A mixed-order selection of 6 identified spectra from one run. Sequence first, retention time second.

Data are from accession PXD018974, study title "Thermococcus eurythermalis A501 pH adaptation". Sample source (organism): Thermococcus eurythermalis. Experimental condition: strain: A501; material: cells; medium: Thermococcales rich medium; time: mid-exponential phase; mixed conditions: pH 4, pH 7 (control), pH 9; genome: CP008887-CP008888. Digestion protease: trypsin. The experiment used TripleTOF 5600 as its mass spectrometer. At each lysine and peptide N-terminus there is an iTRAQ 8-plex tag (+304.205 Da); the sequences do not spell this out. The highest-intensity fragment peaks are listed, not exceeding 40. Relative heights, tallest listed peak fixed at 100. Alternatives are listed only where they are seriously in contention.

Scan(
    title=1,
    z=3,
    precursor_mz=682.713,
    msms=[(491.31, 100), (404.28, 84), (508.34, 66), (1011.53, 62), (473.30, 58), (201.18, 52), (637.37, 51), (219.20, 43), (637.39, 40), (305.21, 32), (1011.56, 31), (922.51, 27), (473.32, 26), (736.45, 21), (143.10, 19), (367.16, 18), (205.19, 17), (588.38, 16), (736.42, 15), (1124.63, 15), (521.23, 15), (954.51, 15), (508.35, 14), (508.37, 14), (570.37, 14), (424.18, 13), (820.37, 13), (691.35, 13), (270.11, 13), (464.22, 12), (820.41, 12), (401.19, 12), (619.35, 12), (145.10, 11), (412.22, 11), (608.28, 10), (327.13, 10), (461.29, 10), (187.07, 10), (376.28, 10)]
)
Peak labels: 508.34 y2, 637.39 y3, 736.45 y4, 922.51 y6, 404.28 b1, 491.31 b2, 588.38 b3, 954.51 b7, 1011.53 b8, 1124.63 b9, 473.30 b2-H2O, 570.37 b3-H2O, 376.28 a1, 187.07 GE internal, 270.11 PGD internal, 327.13 PGDG internal, 367.16 PPGD internal, 424.18 PPGDG internal, 464.22 PPPGD internal, 521.23 PPPGDG internal, 305.21 whole tag
Proposed sequence: VSPPPGDGLGEVEGK (0.99)
Recorded at 20.5 min

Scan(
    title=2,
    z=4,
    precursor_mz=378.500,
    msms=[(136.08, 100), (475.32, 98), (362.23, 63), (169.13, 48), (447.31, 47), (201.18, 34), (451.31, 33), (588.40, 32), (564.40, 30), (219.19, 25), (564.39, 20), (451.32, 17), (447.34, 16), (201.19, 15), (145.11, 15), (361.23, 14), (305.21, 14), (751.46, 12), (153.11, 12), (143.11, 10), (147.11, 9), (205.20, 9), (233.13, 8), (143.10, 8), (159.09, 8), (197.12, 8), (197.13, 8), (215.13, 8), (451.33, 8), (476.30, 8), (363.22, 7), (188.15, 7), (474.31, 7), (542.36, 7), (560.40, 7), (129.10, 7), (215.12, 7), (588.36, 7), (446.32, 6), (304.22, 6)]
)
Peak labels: 451.32 y1, 564.40 y2, 475.32 b2, 751.46 b4, 447.31 a2, 136.08 Y immonium, 305.21 whole tag
Proposed sequence: AVYLVPLK (0.99)
Recorded at 35.1 min

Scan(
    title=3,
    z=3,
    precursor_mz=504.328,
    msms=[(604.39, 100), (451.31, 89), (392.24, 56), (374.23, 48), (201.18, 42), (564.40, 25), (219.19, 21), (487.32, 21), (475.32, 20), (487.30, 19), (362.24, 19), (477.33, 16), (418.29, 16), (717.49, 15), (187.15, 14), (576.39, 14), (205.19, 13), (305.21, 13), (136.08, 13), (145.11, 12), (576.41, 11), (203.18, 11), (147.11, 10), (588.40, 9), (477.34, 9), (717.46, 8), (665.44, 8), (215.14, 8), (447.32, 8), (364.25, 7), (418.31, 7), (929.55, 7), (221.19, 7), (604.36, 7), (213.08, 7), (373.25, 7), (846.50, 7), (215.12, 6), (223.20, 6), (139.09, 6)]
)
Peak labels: 451.31 y1, 564.40 y2, 665.44 y3, 392.24 b1, 604.39 b3, 717.49 b4, 846.50 b5, 487.32 b2-H2O, 929.55 b6-H2O, 364.25 a1, 477.33 a2, 576.41 a3, 187.15 TL-CO internal, 215.14 TL internal, 305.21 whole tag
Proposed sequence: SLVLETLK (0.99)
Recorded at 35.5 min

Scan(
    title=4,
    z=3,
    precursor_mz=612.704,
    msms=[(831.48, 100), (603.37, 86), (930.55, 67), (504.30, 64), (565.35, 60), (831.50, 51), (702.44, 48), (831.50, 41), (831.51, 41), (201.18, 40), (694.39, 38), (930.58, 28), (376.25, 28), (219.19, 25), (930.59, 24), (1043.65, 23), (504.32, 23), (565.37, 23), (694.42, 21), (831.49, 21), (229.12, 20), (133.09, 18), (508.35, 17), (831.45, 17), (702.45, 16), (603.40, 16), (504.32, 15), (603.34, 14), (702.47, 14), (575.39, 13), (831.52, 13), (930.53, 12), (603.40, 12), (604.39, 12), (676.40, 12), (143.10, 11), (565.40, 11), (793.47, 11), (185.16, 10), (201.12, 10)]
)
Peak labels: 508.35 y2, 565.35 y3, 694.39 y4, 793.47 y5, 376.25 b1, 504.30 b2, 603.37 b3, 702.45 b4, 831.49 b5, 930.55 b6, 1043.65 b7, 676.40 y4-H2O, 575.39 a3, 201.12 VE-CO internal, 229.12 VE internal, 604.39 b3 M+1
Proposed sequence: AQVVEVLVEGGK (0.99)
Recorded at 48.6 min

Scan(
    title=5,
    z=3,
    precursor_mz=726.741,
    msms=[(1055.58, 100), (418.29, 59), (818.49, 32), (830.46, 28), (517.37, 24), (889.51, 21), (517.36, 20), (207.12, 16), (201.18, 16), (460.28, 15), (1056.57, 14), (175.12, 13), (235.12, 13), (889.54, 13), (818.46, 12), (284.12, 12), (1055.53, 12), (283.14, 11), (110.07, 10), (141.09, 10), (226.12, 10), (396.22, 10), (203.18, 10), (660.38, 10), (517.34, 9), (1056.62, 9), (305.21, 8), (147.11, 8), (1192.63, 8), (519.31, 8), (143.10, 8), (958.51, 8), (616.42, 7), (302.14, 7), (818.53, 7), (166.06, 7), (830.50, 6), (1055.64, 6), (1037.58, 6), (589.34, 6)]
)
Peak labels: 175.12 y1, 460.28 y4, 589.34 y5, 660.38 y6, 830.46 y8, 958.51 y9, 1055.58 y10, 1192.63 y11, 418.29 b1, 517.36 b2, 616.42 b3, 818.49 b5, 889.54 b6, 1037.58 y10-H2O, 207.12 PH-CO internal, 226.12 PQ internal, 235.12 PH internal, 283.14 PQG internal, 284.12 DAP internal, 302.14 VSD internal, 396.22 PQGI internal, 110.07 H immonium, 305.21 whole tag, 1056.57 y10 M+1
Proposed sequence: LVVSDAPHPQGIAETIAR (0.99)
Recorded at 29.6 min

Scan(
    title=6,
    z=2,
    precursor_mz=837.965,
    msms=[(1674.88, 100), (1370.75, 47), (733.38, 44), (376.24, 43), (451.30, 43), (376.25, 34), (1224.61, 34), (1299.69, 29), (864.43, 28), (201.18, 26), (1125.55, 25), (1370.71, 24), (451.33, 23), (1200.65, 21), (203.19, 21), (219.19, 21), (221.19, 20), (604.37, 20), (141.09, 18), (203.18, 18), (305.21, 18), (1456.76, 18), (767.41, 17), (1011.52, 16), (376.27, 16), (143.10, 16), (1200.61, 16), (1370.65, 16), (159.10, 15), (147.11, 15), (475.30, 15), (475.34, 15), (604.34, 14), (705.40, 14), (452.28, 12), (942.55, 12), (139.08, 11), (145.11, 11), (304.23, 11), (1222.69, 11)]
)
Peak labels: 451.33 y1, 942.55 y5, 1200.61 y7, 1299.69 y8, 376.25 b1, 475.34 b2, 604.37 b3, 733.38 b4, 864.43 b5, 1011.52 b6, 1125.55 b7, 1224.61 b8, 705.40 a4, 305.21 whole tag
Proposed sequence: AVEEMFNVK (0.99)
Recorded at 37.5 min